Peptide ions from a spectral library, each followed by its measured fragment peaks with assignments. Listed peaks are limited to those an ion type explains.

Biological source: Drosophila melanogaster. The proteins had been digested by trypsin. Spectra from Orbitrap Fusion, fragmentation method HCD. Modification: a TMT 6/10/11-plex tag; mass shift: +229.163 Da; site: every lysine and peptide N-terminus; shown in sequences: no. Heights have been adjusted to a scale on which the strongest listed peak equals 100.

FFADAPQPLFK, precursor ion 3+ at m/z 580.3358
710.371 ... 100% "b4", 733.481 ... 62% "y4", 781.408 ... 60% "b5", 523.344 ... 51% "y2",
376.276 ... 26% "y1", 226.119 ... 20% "int. PQ", 636.428 ... 18% "y3", 230.170 ... 17% "intact tag",
183.149 ... 14% "int. PL-CO", 524.307 ... 12% "b2", 377.238 ... 9% "b1", 844.513 ... 9% "y5-NH3",
1006.519 ... 9% "b7", 595.344 ... 8% "b3", 753.413 ... 6% "a5", 211.144 ... 6% "int. PL",
367.244 ... 4% "y4^2+", 978.525 ... 4% "a7", 120.081 ... 4% "F immonium", 198.124 ... 3% "int. PQ-CO",
349.243 ... 3% "a1", 878.461 ... 2% "b6", 496.312 ... 2% "a2", 471.286 ... 2% "y6-NH3^2+",
567.349 ... 1% "a3", 763.398 ... 1% "b5-H2O"
Certainty: 99%